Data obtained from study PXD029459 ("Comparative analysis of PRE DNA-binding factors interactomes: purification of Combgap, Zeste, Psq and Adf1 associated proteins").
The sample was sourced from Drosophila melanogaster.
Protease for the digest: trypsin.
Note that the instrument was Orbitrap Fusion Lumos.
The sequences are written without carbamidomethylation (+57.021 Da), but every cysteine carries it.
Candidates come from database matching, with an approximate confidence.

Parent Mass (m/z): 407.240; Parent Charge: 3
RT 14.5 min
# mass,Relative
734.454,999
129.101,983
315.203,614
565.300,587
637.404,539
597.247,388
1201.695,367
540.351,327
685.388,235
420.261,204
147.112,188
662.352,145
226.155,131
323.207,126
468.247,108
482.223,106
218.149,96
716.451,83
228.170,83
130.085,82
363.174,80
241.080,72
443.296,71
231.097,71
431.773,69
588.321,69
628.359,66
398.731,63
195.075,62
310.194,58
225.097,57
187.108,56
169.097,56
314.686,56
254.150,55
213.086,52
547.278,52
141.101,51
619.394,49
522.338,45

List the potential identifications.
* EEVKPPPKPAK [99%]

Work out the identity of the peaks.
ion	m/z
y_1-H2O	129.10
y_1-NH3	130.09
int. PA-CO	141.10
y_1	147.11
int. PA	169.10
y_2	218.15
int. KP	226.16
int. VK	228.17
a_2	231.10
b_2-H2O	241.08
y_3	315.20
int. KPP	323.21
int. KPPP	420.26
y_8^2+	431.77
y_4	443.30
b_4-H2O	468.25
y_5	540.35
b_5-H2O	565.30
y_6	637.40
b_6-H2O	662.35
y_7	734.45

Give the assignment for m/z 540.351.
The peak at m/z 540.351 belongs to y_5, i.e. the last 5 residues (PKPAK), charge 1+.